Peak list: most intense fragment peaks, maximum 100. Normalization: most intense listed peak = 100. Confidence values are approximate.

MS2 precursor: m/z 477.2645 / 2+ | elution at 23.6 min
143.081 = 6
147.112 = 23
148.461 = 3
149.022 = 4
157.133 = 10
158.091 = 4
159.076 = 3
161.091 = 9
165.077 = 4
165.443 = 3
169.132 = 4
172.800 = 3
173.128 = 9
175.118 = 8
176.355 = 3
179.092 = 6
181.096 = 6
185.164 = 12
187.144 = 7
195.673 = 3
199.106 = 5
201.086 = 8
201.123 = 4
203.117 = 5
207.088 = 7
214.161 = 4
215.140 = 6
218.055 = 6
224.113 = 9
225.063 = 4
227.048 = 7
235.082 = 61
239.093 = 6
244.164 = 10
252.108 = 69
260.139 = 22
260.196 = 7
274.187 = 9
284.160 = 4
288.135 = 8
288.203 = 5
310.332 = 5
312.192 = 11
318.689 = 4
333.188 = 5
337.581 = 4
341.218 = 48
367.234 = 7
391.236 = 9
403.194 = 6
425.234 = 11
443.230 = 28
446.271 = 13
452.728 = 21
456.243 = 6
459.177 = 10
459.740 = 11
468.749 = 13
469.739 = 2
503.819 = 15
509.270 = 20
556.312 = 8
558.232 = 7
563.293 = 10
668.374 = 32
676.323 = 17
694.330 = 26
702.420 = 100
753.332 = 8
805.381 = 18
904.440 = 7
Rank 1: NHPTLMIK
How sure: very likely
Also possible: n/a
Modified residues: none | Elemental formula: C42H72N12O11S | Monoisotopic mass: 952.5164 Da | Matched intensity: 44% | Measured neutral mass: 952.514 Da
Fragment ions:
mz,ion
147.112,y1
224.113,a2
235.082,b2-NH3
252.108,b2
260.196,y2
312.192,PTL internal
391.236,y3
443.230,PTLM internal
468.749,precursor-NH3++
556.312,PTLMI internal
563.293,b5
676.323,b6-H2O
694.330,b6
702.420,y6

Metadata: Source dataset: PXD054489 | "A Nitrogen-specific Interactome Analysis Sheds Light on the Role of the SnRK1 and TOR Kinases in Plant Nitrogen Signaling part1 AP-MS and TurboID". Biological source: Arabidopsis thaliana. Conditions of this sample: strain: PSB-D cell culture; material: cell suspension culture cells. The peptides come from proteins digested with trypsin. Instrument for these spectra: Q Exactive.